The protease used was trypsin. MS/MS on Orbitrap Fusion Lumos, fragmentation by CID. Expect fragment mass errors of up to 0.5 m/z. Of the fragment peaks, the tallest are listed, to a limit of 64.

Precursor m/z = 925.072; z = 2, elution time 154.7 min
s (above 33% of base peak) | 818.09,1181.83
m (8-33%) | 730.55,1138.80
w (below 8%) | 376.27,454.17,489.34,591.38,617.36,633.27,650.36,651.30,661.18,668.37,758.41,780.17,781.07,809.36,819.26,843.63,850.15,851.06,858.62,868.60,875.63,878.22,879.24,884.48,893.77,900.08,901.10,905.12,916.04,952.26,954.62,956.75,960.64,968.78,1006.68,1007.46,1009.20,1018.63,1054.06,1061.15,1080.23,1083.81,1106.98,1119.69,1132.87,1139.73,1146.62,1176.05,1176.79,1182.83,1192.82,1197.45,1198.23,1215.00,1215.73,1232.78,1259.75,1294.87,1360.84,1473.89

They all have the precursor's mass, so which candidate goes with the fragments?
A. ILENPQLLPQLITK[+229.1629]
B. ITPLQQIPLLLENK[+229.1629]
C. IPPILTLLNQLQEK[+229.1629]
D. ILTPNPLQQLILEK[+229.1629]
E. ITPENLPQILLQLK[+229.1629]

Best fit: E

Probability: 99%
Labelled peaks: 376.27 (y1); 489.34 (y2); 617.36 (y3); 730.55 (y4); 843.63 (y5); 956.75 (y6); 1181.83 (y8); 591.38 (y8²⁺); 1294.87 (y9); 818.09 (y12²⁺); 868.60 (y13²⁺); 668.37 (b6); 1006.68 (b9); 1119.69 (b10); 1232.78 (b11); 1360.84 (b12); 1473.89 (b13); 650.36 (b6-H2O); 651.30 (b6-NH3); 875.63 (b8-H2O); 1215.73 (b11-NH3); 1182.83 (y8 isotope)